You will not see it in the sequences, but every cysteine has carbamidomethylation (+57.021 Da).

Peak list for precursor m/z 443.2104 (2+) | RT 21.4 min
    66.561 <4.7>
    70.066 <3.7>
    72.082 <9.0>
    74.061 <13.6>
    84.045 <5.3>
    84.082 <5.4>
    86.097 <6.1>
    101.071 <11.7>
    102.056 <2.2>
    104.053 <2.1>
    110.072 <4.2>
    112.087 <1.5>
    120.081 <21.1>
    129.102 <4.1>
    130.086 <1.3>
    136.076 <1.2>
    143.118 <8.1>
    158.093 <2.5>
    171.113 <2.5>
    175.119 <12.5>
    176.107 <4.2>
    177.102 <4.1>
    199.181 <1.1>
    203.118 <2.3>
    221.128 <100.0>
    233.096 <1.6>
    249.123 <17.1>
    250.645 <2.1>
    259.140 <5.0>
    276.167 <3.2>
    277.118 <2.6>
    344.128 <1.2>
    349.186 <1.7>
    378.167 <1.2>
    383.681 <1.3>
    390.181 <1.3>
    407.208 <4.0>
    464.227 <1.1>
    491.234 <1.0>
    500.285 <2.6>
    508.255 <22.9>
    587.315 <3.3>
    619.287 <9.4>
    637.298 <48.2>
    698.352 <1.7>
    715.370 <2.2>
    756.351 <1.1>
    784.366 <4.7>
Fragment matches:
175.119 y1 +R
276.167 y2 +T
407.208 y3 +M
508.255 y4 +T
637.298 y5 +E
784.366 y6 +F
249.123 b2 +TF
378.167 b3 +E
158.093 y1-NH3
259.140 y2-NH3
390.181 y3-NH3
491.234 y4-NH3
619.287 y5-H2O
383.681 y6-H2O++
74.061 a1
221.128 a2
233.096 int(TM)
277.118 int(FE)
84.045 immonium E-H2O
102.056 immonium E
104.053 immonium M
112.087 immonium R-NH3
120.081 immonium F
First choice: TFETMTR (near certain, 99%)
Calculated monoisotopic mass: 884.4062 Da | Share of listed intensity explained: 76% | Bonds covered: 6 of 6 | Precursor neutral mass: 884.406 Da | Residues the ladder does not order: none

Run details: Sample source (organism): Myxococcus xanthus DK 1622. Recorded for this sample: strain: DK1622 derivative. Peptides were generated by digestion with trypsin. Measurements were performed with Q Exactive as the instrument.